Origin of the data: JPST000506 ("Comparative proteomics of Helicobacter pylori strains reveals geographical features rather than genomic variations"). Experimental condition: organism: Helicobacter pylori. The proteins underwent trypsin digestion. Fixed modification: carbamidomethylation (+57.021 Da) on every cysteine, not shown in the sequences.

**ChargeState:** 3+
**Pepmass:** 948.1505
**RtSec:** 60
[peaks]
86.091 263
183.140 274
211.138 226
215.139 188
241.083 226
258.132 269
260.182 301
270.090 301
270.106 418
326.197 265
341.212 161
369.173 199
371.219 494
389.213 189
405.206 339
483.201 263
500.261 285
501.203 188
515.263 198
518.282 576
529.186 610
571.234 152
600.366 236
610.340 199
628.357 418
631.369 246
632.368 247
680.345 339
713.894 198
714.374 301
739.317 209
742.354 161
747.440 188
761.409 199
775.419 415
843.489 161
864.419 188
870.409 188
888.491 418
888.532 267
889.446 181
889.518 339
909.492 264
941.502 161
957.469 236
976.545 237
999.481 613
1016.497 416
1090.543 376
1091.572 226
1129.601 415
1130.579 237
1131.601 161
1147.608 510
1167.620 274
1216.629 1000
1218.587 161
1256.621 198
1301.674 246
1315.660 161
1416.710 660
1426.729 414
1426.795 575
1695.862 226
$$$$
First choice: KEISGIFLSN(+0.98)GPGDPLSLQQEIEEIK (90%)
Modified residues: deamidation on N10
Formula: C126H204N30O44
Calculated mass: 2841.4648 Da
Mass error: -12.3 ppm
Backbone bonds with an ion: 15 of 25
Protein match: Carbamoyl phosphate synthase small chain (carA, A0AB36KB58)
Position in protein: 230-255
Neutral mass: 2841.430 Da
Peaks accounted for: {"int. N(+0.98)GP": 270.11, "b3": 371.22, "int. SGIF": 405.21, "y4-H2O": 500.26, "b5": 515.26, "y4": 518.28, "a6": 600.37, "b6-H2O": 610.34, "b6": 628.36, "y5": 631.37, "y12++": 713.89, "a7": 747.44, "b7": 775.42, "y7": 888.49, "b8": 888.53, "y8-NH3": 999.48, "y8": 1016.50, "b10": 1090.54, "y9": 1129.60, "b11-NH3": 1130.58, "b11-NH3 isotope": 1131.60, "b11": 1147.61, "y10": 1216.63, "b23-H2O++": 1218.59, "b13": 1301.67, "b14": 1416.71, "y12": 1426.80, "y15": 1695.86}